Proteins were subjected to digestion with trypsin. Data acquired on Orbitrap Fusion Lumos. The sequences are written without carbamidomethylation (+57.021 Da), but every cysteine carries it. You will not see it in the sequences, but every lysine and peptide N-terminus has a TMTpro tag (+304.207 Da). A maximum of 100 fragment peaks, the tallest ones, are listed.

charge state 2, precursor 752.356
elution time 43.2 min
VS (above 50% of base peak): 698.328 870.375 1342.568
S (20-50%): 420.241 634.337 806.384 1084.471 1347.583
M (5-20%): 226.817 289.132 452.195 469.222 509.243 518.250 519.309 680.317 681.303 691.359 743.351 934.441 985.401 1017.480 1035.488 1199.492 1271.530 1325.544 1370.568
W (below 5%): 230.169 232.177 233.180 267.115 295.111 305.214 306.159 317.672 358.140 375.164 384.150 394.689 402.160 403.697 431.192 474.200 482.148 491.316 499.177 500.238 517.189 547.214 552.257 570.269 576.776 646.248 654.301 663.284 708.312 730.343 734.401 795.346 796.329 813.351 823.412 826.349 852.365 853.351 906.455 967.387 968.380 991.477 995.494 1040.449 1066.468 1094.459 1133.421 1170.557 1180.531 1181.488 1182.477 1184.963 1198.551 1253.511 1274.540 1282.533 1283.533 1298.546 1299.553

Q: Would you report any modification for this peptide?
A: No.

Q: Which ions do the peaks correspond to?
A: {"870.375": "y7", "698.328": "y5", "1084.471": "y9", "806.384": "b5", "634.337": "b3", "420.241": "b1", "1035.488": "b7", "519.309": "b2", "934.441": "b6", "743.351": "p-H2O²⁺", "680.317": "y5-H2O", "289.132": "y2-NH3", "681.303": "y5-NH3", "1017.480": "b7-H2O", "452.195": "y3-NH3", "985.401": "y8", "469.222": "y3", "691.359": "b4", "1198.551": "b8", "570.269": "y4", "306.159": "y2", "852.365": "y7-H2O", "1170.557": "a8", "267.115": "int YM-CO", "305.214": "whole tag", "795.346": "y6-H2O", "968.380": "y8-NH3", "491.316": "a2", "796.329": "y6-NH3", "402.160": "int GDQT", "853.351": "y7-NH3", "295.111": "int YM", "552.257": "y4-H2O", "813.351": "y6", "1066.468": "y9-H2O", "967.387": "y8-H2O"}

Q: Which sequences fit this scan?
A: DVDGDQTYMR
Probability correct: 0.99

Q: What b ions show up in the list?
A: b1, b2, b3, b4, b5, b6, b7 and b8.

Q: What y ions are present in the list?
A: y2, y3, y4, y5, y6, y7, y8 and y9.